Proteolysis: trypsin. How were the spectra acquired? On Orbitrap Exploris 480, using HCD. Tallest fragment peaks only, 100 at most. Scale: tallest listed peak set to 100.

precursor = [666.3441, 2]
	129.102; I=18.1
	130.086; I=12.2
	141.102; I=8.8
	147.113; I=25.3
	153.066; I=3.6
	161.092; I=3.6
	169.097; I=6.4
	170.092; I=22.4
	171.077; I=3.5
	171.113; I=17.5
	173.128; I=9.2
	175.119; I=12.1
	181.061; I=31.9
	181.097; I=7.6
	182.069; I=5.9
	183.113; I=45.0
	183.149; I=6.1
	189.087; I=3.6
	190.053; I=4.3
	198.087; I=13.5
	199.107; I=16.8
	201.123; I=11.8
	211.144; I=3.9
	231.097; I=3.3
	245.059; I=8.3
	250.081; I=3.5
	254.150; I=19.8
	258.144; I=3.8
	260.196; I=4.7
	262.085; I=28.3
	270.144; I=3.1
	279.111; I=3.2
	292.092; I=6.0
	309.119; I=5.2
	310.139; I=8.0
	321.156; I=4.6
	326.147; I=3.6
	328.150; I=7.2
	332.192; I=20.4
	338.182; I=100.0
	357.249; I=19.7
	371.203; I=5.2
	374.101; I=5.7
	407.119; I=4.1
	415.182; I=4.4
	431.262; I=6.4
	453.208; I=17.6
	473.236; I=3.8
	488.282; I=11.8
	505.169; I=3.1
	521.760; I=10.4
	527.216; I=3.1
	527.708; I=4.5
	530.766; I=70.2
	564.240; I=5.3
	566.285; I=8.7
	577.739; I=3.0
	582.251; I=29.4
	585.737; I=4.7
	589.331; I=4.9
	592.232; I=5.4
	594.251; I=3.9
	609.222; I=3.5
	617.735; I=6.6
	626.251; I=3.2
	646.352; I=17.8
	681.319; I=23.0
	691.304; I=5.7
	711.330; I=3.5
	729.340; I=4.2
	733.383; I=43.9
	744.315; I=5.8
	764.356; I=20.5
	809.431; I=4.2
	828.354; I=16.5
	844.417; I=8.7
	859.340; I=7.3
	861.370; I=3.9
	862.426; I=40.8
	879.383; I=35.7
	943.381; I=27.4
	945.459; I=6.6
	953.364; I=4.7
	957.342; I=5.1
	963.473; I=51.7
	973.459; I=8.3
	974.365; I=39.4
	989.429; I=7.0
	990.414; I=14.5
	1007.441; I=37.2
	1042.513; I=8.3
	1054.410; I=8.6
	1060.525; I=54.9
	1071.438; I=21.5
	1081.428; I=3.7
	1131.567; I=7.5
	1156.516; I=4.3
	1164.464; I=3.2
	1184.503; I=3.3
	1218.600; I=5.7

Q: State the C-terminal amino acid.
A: Lysine (K).

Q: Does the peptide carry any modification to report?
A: No, none to report.

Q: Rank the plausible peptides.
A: LSAPTESGTGVGQK
ID confidence: 99%
Other candidates: none found

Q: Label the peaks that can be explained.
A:
y1-H2O	129.102
y1-NH3	130.086
y1	147.113
a2	173.128
b2-H2O	183.113
b2	201.123
b3-H2O	254.150
y2-NH3	258.144
internal APT	270.144
internal PTE-H2O	310.139
internal PTE	328.150
y3	332.192
internal PTES	415.182
y4	431.262
y10-H2O^2+	473.236
y5	488.282
y11-H2O^2+	521.760
y11^2+	530.766
y12^2+	566.285
y6	589.331
y7	646.352
y8	733.383
y9	862.426
y10-H2O	945.459
y10	963.473
y11-H2O	1042.513
y11	1060.525
y12	1131.567
y13	1218.600
Looks chimeric with: NM[Oxidation]QDM[Oxidation]VEDYR/2 at m/z 666.76, with y1 175.119, b2 262.085, y2 338.182, y3 453.208, b4 505.169, y4 582.251, y5 681.319, y6 828.354, y7 943.381, y8 1071.438